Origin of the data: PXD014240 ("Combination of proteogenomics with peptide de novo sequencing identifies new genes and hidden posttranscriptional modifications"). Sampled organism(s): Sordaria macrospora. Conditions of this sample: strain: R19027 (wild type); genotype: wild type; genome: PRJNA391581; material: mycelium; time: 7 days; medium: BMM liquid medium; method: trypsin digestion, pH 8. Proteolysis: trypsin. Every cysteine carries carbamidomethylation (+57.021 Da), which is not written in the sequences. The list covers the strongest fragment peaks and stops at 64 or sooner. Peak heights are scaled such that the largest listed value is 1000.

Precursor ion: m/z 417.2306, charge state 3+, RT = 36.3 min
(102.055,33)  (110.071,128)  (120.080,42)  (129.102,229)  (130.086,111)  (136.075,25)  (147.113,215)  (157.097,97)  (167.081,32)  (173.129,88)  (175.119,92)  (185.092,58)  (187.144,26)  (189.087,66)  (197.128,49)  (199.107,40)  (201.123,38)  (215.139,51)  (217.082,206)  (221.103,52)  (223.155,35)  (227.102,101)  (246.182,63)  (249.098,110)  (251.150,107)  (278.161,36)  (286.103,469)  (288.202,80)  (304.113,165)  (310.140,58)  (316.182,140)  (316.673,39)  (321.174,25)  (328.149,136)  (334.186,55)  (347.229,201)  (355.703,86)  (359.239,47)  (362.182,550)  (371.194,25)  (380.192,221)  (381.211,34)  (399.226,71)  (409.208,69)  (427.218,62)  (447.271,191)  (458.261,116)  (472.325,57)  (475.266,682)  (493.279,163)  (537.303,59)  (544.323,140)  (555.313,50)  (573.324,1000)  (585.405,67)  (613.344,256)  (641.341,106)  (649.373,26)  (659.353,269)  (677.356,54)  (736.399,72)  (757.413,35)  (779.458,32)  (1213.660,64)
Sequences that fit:
#1 ELHLPSPETVK | 0.99
Modifications: none | Mass error: -1.1 ppm | Bonds covered: 6 of 10 | Taxon: Sordaria macrospora | Order not fixed by the main ion series: E1-H3, P5-S6, P7-E8
Fragment assignments: 573.324 y5 | 475.266 b4-H2O | 362.182 b3-H2O | 659.353 b6-H2O | 129.102 y1-H2O | 380.192 b3 | 147.113 y1 | 347.229 y3 | 493.279 b4 | 328.149 int PET | 110.071 immonium H | 458.261 y4-H2O | 130.086 y1-NH3 | 251.150 int LH | 227.102 int PE | 157.097 int PS-CO | 173.129 int TV-CO | 246.182 y2 | 427.218 int PETV | 185.092 int PS | 310.140 int PET-H2O | 677.356 b6 | 215.139 a2 | 555.313 y5-H2O | 199.107 int PE-CO | 201.123 int TV | 278.161 y5-H2O^2 | 757.413 y7 | 223.155 int LH-CO | 102.055 a1 | 167.081 int PS-H2O